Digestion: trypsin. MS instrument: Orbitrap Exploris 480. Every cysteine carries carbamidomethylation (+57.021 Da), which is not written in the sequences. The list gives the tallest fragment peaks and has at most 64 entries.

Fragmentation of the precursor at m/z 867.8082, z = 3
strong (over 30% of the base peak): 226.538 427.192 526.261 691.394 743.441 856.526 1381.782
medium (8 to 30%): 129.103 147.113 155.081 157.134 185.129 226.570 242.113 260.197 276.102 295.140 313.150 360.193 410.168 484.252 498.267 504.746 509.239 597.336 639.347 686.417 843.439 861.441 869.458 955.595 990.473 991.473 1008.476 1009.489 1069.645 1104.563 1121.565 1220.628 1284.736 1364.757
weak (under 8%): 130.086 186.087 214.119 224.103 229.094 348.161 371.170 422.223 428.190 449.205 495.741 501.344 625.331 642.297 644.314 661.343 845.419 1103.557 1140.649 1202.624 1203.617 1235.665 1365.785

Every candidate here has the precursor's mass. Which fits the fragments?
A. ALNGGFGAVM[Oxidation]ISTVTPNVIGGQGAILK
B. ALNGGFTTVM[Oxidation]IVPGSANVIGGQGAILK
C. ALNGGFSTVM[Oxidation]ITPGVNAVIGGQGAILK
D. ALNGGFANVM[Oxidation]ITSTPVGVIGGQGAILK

Candidate B, ALNGGFTTVM[Oxidation]IVPGSANVIGGQGAILK. The b and y ion matches total 9 for A, 16 for B, 8 for C and 10 for D.

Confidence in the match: firm
Annotated peaks: y1 = 147.113, y2 = 260.197, y5 = 501.344, y7 = 686.417, y8 = 743.441, y9 = 856.526, y10 = 955.595, y11 = 1069.645, y14 = 1284.736, y15 = 1381.782, y15++ = 691.394, b2 = 185.129, b9 = 861.441, b10 = 1008.476, b11 = 1121.565, b12 = 1220.628, y1-H2O = 129.103, y1-NH3 = 130.086, y15-NH3 = 1364.757, b7-NH3 = 644.314, b9-H2O = 843.439, b10-H2O = 990.473, b11-H2O = 1103.557, b12-H2O = 1202.624, b12-NH3 = 1203.617, a2 = 157.134, int. PG = 155.081, int. AN = 186.087, int. NV = 214.119, int. PGS-H2O = 224.103, int. NGG = 229.094, int. PGS = 242.113, int. PGSA = 313.150, int. TVM[Oxidation] = 348.161, int. VM[Oxidation]I = 360.193, int. PGSAN = 427.192, int. TTVM[Oxidation] = 449.205, int. PGSANV = 526.261